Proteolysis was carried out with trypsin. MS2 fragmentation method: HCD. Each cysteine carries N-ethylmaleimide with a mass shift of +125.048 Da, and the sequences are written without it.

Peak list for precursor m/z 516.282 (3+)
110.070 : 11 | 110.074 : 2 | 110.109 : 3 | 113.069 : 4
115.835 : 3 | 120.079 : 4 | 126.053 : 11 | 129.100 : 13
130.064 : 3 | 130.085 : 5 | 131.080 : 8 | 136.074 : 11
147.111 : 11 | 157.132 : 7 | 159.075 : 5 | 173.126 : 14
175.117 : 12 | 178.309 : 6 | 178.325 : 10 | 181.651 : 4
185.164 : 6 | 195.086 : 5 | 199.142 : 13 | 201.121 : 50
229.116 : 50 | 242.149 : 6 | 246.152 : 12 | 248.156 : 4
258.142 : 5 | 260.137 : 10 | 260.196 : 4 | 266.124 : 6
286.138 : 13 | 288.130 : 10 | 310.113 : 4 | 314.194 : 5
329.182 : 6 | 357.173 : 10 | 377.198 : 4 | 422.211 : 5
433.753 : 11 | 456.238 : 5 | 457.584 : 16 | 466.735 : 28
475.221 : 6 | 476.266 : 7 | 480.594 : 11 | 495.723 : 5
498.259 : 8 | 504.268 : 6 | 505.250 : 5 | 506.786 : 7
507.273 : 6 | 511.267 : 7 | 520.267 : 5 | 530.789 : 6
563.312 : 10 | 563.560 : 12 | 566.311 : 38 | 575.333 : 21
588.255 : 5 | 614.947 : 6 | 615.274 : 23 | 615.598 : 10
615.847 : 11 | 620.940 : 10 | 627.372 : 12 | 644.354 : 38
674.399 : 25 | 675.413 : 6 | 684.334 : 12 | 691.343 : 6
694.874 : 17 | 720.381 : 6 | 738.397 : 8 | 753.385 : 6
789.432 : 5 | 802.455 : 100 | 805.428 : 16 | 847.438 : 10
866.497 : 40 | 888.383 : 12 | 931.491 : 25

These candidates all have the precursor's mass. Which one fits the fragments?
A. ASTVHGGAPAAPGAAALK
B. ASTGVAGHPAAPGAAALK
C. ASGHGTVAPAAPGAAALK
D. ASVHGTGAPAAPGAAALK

B (ASTGVAGHPAAPGAAALK).

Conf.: confident
Labelled peaks: 147.111 (y1), 260.196 (y2), 627.372 (y7), 314.194 (y7 2+), 866.497 (y10), 433.753 (y10 2+), 530.789 (y12 2+), 566.311 (y13 2+), 615.847 (y14 2+), 644.354 (y15 2+), 694.874 (y16 2+), 738.397 (y17 2+), 159.075 (b2), 129.100 (y1-H2O), 130.085 (y1-NH3), 131.080 (a2), 258.142 (TGV internal), 266.124 (AGH internal), 110.070 (imm. H)